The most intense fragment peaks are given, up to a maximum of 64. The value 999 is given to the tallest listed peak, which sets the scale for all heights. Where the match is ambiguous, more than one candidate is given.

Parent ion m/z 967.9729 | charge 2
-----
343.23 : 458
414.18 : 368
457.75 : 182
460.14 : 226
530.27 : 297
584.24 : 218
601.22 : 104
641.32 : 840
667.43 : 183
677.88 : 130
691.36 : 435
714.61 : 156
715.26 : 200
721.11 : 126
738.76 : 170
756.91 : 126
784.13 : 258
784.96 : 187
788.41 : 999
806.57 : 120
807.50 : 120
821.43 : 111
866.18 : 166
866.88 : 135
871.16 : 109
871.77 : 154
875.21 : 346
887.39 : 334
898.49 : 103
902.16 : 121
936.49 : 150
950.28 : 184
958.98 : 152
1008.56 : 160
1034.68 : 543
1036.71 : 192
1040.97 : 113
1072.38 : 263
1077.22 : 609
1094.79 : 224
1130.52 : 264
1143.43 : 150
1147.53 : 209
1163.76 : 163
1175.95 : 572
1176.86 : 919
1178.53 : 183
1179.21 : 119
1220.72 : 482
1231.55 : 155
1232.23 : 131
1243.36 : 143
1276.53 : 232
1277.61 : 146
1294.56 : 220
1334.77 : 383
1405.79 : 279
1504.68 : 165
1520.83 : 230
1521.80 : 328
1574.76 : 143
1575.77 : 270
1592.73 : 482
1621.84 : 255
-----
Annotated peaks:
343.23	y3 +PAR
414.18	y4 +A
641.32	y7 +GGL
788.41	y8 +F
887.39	y9 +V
1034.68	y10 +F
1163.76	y11 +E
1220.72	y12 +G
1334.77	y13 +N
1405.79	y14 +A
1520.83	y15 +D
1621.84	y16 +T
530.27	b5
601.22	b6 +A
715.26	b7 +N
1147.53	b11
1294.56	b12 +F
1521.80	b15 +GGL
1592.73	b16 +A
902.16	y18-H2O²⁺
584.24	b6-NH3
1130.52	b11-NH3
1276.53	b12-H2O
1504.68	b15-NH3
1574.76	b16-H2O
1575.77	b16-NH3
958.98	precursor-H2O²⁺
Leading candidate: NAQTDANGEFVFGGLAPAR [confident, 99%]
PTMs: none
Elemental formula: C84H127N25O28
Calculated mass: 1933.9282 Da
Matched intensity: 52%
Backbone bonds with an ion: 12 of 18
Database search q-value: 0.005
Protein: Nodal modulator 3 (PAPYR_3891, A0ABQ8UQM5)
Measured neutral mass: 1933.931 Da
Stretches of unproven order: N1-Q3, G13-L15, P17-R19

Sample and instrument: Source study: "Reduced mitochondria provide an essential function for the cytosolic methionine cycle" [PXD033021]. The biological source of the sample is Paratrimastix pyriformis. Recorded for this sample: material: cells; tmt channels: differential centrifugation subcellular fractions (LOPIT). The sample was digested using trypsin. The mass spectrometer used was Orbitrap Fusion, with CID as the fragmentation method. Fragment masses are of low resolution, good to about 0.5 m/z.